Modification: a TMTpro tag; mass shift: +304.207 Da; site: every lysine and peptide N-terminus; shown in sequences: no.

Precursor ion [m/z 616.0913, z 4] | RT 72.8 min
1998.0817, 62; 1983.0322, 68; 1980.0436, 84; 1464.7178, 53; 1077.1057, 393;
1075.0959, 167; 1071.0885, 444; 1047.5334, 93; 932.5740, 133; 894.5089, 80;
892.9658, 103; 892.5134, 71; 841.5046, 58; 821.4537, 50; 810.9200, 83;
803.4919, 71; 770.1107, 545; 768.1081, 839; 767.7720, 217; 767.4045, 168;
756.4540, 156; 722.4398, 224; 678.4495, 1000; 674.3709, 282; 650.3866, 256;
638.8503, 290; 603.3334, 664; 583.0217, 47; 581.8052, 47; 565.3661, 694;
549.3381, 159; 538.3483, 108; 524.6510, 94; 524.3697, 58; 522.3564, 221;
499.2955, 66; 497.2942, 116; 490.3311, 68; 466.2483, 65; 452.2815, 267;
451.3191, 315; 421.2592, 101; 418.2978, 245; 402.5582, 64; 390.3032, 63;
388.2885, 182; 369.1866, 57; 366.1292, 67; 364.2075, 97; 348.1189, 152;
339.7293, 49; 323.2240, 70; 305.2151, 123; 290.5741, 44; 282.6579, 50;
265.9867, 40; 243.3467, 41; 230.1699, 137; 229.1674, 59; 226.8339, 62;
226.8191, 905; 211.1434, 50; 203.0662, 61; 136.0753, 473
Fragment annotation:
y1	451.32
y2	538.35
y6(2+)	497.29
y8(2+)	603.33
y8(3+)	402.56
y9(2+)	638.85
y10(2+)	674.37
y12(2+)	767.40
y13(2+)	810.92
b1	452.28
b2	565.37
b3	678.45
b4	841.50
int(YSD-H2O)	348.12
int(YSD)	366.13
int(PDR)	369.19
Imm-Y	136.08
intact tag	305.22
Candidate: FIIYSDAAAPDRMPASK, probability 0.99
Elemental formula: C99[13C]14H179N23[15N]4O31S; Monoisotopic mass: 2460.3332 Da; Precursor error: +1.2 ppm; Bonds covered: 11 of 16; Order taken from the database: D6-A7, P10-D11, R12-A15

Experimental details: Sample from Bdellovibrio bacteriovorus HD100. Experimental condition: strain: HD100 and K-12 MG1655; material: cell pellet; genotype: wild type; medium: Ca/HEPES buffer. Peptides were generated by digestion with trypsin. Measurements were performed with Orbitrap Fusion Lumos as the instrument.